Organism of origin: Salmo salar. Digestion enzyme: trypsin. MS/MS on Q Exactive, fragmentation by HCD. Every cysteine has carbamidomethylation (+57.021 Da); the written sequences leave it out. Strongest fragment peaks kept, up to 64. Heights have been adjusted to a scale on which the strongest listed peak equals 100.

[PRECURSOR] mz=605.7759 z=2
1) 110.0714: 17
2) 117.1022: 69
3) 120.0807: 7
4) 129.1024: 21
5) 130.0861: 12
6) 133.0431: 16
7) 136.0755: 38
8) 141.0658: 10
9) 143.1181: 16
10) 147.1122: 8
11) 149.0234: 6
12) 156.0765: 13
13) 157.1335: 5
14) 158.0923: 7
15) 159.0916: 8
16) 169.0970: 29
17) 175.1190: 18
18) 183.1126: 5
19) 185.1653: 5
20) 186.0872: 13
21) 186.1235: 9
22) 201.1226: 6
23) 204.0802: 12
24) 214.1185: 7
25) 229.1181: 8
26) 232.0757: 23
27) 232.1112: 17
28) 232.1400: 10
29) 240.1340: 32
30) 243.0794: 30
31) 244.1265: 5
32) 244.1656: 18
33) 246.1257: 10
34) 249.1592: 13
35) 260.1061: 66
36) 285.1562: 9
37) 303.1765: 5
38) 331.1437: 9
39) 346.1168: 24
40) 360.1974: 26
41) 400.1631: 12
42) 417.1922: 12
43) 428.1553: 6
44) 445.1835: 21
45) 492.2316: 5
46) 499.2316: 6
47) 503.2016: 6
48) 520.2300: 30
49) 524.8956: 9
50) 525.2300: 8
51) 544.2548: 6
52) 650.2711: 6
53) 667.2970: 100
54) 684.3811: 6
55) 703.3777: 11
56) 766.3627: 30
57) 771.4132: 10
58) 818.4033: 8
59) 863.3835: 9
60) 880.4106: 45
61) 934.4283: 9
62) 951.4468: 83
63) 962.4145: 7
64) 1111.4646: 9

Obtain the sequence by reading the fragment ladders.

Given a precursor m/z of 605.7759 and a charge of 2+, the neutral mass equals 1209.537 Da.

y ions, from the C-terminus, starting at water plus a proton (19.018):
y1 175.1190: +156.1012 = R
y2 232.1400: +57.0210 = G
y3 303.1765: +71.0365 = A
y4 360.1974: +57.0209 = G
y5 520.2300: +160.0326 = C(+57.02)
y6 667.2970: +147.0670 = F
y7 766.3627: +99.0657 = V
y8 880.4106: +114.0479 = N
y9 951.4468: +71.0362 = A
y10 1111.4646: +160.0178 = C(+57.02)
Remaining mass between the last y ion and MH+: 99.08 = V

In the b series, reading runs from the N-terminus and begins at a proton (1.007):
b2 260.1061: +259.0988 = possibly C(+57.02) + V, or M + Q (order not shown)
b3 331.1437: +71.0376 = A
b4 445.1835: +114.0398 = N
b5 544.2548: +99.0713 = V

The matching peptide is VCANVFCGAGR; 1209.538 Da is its calculated mass.

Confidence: 99%
Annotated peaks: 175.1190: y1 | 232.1400: y2 | 303.1765: y3 | 360.1974: y4 | 520.2300: y5 | 667.2970: y6 | 766.3627: y7 | 880.4106: y8 | 951.4468: y9 | 1111.4646: y10 | 260.1061: b2 | 331.1437: b3 | 445.1835: b4 | 544.2548: b5 | 158.0923: y1-NH3 | 503.2016: y5-NH3 | 650.2711: y6-NH3 | 863.3835: y8-NH3 | 934.4283: y9-NH3 | 428.1553: b4-NH3 | 232.1112: a2 | 417.1922: a4 | 186.0872: int. AN | 186.1235: int. NV-CO | 204.0802: int. CA-CO | 214.1185: int. NV | 232.0757: int. CA | 285.1562: int. ANV | 346.1168: int. CAN | 120.0807: Imm-F | 133.0431: Imm-C(cam)